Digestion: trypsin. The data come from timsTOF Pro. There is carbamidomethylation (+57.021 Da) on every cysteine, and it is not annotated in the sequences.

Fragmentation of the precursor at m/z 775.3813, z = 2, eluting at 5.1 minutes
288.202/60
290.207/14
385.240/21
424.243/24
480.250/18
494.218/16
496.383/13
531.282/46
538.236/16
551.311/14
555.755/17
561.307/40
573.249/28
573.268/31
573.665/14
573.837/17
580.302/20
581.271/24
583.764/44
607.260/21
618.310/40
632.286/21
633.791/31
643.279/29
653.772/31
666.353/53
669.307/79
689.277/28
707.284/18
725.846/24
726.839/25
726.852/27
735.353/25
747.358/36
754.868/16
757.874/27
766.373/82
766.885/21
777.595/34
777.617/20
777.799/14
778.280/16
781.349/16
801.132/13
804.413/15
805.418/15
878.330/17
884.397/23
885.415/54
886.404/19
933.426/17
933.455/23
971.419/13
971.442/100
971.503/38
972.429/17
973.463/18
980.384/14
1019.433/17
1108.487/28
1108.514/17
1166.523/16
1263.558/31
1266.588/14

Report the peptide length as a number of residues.
Number of residues: 14.

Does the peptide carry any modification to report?
No, none.

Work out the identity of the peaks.
288.202 is y2, 385.240 is b4, 531.282 is y4, 561.307 is b6-H2O, 618.310 is y5, 633.791 is y11 2+, 666.353 is b7, 669.307 is y12 2+, 725.846 is y13 2+, 747.358 is y6, 766.373 is parent-H2O 2+, 766.885 is parent-NH3 2+, 971.442 is y8, 1108.514 is y9, 1266.588 is y11

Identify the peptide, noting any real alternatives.
VIATGHSHESQDLR (confidence 99%)

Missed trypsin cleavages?
It has none.

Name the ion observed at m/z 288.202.
The peak at m/z 288.202 is the ion y2, which here means the last 2 residues (LR), charge 1+.